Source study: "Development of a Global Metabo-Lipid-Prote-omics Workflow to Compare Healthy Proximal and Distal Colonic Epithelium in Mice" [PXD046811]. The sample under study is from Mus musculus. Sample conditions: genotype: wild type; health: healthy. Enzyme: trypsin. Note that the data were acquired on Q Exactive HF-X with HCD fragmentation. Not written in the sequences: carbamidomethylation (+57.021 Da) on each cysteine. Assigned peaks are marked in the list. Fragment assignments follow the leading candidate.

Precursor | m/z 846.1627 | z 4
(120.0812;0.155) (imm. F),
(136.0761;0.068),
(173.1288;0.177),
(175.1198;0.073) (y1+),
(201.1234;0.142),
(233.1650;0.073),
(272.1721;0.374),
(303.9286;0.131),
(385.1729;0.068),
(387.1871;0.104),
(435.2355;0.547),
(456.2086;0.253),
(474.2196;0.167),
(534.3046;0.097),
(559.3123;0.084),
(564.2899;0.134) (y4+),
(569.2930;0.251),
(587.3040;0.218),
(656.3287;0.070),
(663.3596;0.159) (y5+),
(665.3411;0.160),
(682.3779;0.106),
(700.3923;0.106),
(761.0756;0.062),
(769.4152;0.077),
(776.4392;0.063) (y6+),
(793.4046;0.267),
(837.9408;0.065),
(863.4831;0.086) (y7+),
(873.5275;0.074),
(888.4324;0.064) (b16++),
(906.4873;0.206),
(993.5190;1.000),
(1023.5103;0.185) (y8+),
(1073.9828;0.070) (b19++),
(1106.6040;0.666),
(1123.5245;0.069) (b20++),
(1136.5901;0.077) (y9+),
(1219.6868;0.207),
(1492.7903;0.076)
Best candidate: KTKGEPCDPTFILGCAPCNVICSIVFQNR (prob. 0.90)
PTMs: only the fixed ones; Molecular formula: C145H233N41O44S4; Theoretical neutral mass: 3380.6138 Da; Precursor mass error: +2.3 ppm; Bonds covered: 9 of 28; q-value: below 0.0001; Observed mass: 3380.622 Da; Order taken from the database: K1-A16, P17-N19, F26-N28
Likely also present: SLSDALISLQMVYPR, charge 2, m/z 846.95; its peaks: 201.1234 b2+, 272.1721 y2+, 435.2355 y3+, 474.2196 b5+, 534.3046 y4+, 587.3040 b6+, 665.3411 y5+, 700.3923 b7+, 793.4046 y6+, 906.4873 y7+, 993.5190 y8+, 1106.6040 y9+, 1219.6868 y10+, 1492.7903 y13+